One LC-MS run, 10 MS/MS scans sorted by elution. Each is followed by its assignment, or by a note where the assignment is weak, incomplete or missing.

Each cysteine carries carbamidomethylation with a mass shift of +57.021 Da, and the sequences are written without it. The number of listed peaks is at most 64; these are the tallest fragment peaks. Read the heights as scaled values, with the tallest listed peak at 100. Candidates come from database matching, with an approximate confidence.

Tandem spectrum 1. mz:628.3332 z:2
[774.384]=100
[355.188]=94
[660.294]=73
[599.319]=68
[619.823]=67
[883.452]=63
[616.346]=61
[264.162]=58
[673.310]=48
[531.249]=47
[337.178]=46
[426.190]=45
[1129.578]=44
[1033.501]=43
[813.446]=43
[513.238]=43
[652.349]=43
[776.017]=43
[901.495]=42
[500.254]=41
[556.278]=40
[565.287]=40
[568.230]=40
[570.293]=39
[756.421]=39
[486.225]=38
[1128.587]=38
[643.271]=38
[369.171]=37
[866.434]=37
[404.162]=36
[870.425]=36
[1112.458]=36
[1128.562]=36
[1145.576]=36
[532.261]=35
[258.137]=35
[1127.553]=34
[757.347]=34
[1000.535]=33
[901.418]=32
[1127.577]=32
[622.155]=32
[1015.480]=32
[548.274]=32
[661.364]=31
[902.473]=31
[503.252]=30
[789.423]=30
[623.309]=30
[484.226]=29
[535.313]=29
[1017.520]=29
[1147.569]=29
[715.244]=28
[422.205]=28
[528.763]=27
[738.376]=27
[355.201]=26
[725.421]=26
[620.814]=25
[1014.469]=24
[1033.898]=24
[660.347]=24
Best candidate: unassigned

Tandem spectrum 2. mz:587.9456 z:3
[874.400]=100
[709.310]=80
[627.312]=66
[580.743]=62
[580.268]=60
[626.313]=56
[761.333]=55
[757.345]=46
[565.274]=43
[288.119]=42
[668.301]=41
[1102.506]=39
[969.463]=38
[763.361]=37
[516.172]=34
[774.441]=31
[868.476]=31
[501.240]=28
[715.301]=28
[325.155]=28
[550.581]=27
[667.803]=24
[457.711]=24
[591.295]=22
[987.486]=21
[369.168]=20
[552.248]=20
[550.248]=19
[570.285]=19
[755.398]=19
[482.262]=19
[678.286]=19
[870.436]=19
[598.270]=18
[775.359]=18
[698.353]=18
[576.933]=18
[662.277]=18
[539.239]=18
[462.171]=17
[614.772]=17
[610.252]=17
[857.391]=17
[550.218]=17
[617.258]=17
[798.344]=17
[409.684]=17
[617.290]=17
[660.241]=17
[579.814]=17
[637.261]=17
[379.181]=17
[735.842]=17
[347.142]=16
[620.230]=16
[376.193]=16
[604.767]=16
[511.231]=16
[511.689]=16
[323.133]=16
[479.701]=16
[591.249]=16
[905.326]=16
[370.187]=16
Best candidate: LKGETMDLQ(-17.03)HGSSFTK
Chance of being right: 75%
Peak annotations: 288.119 internal GET, 379.181 b(7)-H2O 2+, 482.262 y(4), 617.290 y(11) 2+, 626.313 y(6), 667.803 y(12) 2+, 757.345 b(7)-H2O, 763.361 y(7), 775.359 b(7), 857.391 y(8)-NH3, 870.436 b(8)-H2O, 874.400 y(8), 969.463 y(9)-H2O, 987.486 y(9), 1102.506 y(10)

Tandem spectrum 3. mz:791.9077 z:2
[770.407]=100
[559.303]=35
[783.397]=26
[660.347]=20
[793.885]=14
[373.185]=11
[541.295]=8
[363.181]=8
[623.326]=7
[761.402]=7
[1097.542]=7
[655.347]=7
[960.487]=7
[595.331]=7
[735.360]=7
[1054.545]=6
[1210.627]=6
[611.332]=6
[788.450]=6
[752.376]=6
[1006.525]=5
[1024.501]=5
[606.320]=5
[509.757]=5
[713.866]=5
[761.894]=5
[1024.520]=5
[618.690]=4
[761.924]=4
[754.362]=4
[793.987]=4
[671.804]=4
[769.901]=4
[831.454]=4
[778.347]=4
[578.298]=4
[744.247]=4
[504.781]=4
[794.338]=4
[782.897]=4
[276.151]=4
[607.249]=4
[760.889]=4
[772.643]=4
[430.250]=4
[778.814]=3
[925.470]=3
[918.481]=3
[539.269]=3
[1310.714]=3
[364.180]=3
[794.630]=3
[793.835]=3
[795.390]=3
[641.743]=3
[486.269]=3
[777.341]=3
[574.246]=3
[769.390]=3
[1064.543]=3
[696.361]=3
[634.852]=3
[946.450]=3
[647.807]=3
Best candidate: LCVLHEK(+43.01)TPVSEK
Chance of being right: 90%
Peak annotations: 276.151 y(2), 363.181 y(3), 373.185 b(3), 486.269 b(4), 541.295 y(5)-H2O, 559.303 y(5), 595.331 a(5), 623.326 b(5), 655.347 y(11) 2+, 660.347 y(6), 735.360 y(12) 2+, 752.376 b(6), 782.897 parent-H2O 2+, 783.397 parent-NH3 2+, 831.454 y(7), 960.487 y(8), 1024.520 b(8), 1097.542 y(9), 1210.627 y(10)

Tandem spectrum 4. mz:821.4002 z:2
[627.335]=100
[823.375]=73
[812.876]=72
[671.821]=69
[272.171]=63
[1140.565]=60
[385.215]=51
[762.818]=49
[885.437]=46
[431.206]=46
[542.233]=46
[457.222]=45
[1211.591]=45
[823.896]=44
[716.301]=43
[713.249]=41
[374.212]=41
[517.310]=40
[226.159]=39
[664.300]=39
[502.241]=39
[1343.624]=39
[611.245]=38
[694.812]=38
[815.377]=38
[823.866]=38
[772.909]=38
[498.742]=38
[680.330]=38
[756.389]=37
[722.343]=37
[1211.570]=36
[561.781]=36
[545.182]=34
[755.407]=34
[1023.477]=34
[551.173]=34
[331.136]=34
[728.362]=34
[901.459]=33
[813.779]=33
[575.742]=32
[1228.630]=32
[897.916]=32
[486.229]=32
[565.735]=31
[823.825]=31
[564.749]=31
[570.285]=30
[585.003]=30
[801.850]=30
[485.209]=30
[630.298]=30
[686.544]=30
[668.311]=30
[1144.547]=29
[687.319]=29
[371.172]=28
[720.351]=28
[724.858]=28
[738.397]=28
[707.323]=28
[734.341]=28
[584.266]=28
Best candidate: WLMAQQ(-17.03)QQELQQK
Chance of being right: 40%
Alternatives: WLMAQQQQ(-17.03)ELQQK (prob. 5%)
Peak annotations (top candidate): 272.171 a(2), 385.215 y(3)-H2O, 431.206 b(3), 502.241 b(4), 561.781 y(9)-H2O 2+, 627.335 y(5)-H2O, 630.298 b(5), 671.821 y(11) 2+, 728.362 y(12) 2+, 755.407 y(6)-H2O, 756.389 y(6)-NH3, 812.876 parent-NH3 2+, 901.459 y(7), 1140.565 y(9), 1211.591 y(10)

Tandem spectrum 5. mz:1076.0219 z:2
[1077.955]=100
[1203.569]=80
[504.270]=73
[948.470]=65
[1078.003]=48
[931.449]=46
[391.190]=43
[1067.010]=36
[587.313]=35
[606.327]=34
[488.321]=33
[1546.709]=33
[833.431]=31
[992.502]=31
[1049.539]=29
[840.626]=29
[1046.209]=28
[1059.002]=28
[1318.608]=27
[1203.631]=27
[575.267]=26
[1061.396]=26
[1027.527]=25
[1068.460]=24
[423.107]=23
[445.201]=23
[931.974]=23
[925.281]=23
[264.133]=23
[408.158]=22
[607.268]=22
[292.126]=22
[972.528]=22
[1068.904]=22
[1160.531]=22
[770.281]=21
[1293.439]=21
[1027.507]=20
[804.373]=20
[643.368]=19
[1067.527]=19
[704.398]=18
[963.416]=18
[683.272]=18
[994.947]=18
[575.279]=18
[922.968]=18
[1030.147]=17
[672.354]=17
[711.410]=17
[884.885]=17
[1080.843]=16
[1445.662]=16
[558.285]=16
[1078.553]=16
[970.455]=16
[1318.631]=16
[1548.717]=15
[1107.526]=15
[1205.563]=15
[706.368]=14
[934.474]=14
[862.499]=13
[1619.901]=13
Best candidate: QYVLTTQNPN(+0.98)GTESEITVR
Chance of being right: 85%
Peak annotations: 264.133 a(2), 292.126 b(2), 391.190 b(3), 445.201 internal TTQN, 488.321 y(4), 504.270 b(4), 587.313 b(5)-H2O, 704.398 y(6), 706.368 b(6), 833.431 y(7), 931.449 b(8)-NH3, 934.474 y(8), 948.470 b(8), 1027.527 b(9)-H2O, 1067.010 parent-H2O 2+, 1067.527 parent-NH3 2+, 1160.531 b(10), 1203.569 y(11), 1318.631 b(12), 1445.662 y(13), 1546.709 y(14)

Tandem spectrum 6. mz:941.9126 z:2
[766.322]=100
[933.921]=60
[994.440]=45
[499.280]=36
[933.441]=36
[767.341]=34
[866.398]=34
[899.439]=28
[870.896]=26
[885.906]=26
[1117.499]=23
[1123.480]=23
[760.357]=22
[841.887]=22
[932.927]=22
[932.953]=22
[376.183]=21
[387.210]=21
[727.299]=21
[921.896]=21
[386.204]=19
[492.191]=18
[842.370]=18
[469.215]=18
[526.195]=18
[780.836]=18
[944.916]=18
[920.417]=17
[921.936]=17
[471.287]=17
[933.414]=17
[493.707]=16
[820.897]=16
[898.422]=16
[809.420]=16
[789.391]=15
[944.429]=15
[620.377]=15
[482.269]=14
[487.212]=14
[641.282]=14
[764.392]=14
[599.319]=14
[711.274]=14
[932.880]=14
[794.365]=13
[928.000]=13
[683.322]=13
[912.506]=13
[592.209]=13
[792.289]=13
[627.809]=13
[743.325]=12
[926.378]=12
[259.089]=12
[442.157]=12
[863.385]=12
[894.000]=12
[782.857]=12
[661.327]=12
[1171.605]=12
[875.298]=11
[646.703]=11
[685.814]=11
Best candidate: unassigned

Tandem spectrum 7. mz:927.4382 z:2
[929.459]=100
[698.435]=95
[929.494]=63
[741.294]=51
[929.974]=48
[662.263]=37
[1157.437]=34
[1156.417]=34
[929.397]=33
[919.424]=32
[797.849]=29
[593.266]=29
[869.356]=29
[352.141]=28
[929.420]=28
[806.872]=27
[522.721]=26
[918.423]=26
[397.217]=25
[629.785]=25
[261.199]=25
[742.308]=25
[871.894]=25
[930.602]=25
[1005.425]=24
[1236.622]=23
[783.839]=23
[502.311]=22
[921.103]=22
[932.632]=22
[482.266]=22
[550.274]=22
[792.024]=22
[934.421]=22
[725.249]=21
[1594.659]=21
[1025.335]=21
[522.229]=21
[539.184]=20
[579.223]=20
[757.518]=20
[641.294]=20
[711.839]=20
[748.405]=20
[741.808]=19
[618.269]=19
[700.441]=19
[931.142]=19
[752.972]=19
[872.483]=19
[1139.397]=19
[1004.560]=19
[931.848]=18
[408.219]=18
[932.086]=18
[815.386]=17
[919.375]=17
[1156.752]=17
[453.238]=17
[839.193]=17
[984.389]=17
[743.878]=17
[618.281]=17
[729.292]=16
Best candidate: IASCWNHDGDPVELLK
Chance of being right: 50%
Peak annotations: 502.311 y(4), 618.269 b(5), 698.435 y(6), 711.839 y(12) 2+, 741.294 b(13) 2+, 797.849 b(14) 2+, 869.356 b(7), 918.423 parent-H2O 2+, 984.389 b(8), 1139.397 b(10)-NH3, 1156.417 b(10), 1236.622 y(11), 1594.659 b(14)

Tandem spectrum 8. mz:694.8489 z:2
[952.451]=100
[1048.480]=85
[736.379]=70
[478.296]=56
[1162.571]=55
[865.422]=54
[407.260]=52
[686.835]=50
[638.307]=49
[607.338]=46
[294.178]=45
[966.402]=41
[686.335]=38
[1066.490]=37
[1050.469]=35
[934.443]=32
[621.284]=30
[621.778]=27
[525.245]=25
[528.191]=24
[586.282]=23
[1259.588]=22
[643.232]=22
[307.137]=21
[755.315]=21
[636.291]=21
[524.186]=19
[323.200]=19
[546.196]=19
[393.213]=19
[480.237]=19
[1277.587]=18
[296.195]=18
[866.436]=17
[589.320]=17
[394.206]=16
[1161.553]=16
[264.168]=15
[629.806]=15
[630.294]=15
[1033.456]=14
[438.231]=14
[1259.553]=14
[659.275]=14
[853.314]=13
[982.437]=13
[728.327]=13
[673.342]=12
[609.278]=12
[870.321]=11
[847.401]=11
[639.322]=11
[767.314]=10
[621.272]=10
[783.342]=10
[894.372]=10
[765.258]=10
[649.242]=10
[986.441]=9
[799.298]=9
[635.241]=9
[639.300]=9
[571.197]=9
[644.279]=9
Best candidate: no reliable match

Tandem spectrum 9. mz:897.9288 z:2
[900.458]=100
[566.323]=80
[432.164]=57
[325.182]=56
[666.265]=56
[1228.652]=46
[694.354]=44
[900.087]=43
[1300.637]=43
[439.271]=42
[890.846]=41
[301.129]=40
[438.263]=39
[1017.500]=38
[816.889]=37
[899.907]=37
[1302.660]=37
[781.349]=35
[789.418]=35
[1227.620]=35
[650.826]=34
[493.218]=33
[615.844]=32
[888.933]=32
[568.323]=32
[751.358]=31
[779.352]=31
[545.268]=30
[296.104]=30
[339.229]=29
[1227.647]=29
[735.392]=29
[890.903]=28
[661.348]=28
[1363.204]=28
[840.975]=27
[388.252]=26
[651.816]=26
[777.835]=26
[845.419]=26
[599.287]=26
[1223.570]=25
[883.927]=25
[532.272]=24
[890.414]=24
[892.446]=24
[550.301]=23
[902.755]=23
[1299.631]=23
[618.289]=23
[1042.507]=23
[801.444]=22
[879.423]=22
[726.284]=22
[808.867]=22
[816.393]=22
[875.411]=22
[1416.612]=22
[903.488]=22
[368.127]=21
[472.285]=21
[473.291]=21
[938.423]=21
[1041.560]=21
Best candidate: YHMAYLTDAAWSPIR
Chance of being right: 45%
Peak annotations: 301.129 b(2), 432.164 b(3), 472.285 y(4), 666.265 b(5), 751.358 a(6), 779.352 b(6), 816.393 y(14) 2+, 816.889 y(14) 2+ isotope, 888.933 parent-H2O 2+

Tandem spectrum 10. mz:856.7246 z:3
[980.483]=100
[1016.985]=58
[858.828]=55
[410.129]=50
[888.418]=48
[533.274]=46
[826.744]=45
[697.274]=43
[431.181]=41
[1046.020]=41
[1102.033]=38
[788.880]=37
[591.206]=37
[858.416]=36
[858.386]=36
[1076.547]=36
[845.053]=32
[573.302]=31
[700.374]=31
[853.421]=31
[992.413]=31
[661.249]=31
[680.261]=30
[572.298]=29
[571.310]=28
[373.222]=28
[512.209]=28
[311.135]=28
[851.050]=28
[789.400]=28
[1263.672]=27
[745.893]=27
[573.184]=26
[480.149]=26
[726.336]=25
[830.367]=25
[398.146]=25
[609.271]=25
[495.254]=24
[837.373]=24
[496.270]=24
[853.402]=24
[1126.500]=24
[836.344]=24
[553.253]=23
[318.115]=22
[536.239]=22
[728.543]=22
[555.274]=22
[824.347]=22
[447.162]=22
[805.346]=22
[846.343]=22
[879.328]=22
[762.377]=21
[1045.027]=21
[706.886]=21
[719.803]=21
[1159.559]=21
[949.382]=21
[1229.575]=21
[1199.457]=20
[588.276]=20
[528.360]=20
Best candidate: YSN(+0.98)DGAALAELEEQAASADKPNFR
Chance of being right: 55%
Alternatives: YSNDGAALAELEEQAASADKPNFR with an M+1 precursor (prob. 15%); YSNDGAALAELEEQ(+0.98)AASADKPNFR (prob. 5%)
Peak annotations (top candidate): 533.274 y(4), 591.206 b(6)-H2O, 680.261 b(7), 851.050 parent-NH3 3+, 888.418 y(16) 2+, 980.483 y(18) 2+, 1076.547 y(10), 1102.033 y(21) 2+, 1159.559 y(22) 2+

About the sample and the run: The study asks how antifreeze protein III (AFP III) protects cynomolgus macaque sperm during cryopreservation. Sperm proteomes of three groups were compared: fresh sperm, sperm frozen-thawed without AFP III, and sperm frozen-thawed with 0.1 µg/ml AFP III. Sample conditions: organism: Macaca fascicularis; material: sperm. The enzyme used for digestion was trypsin. Measured on timsTOF Pro.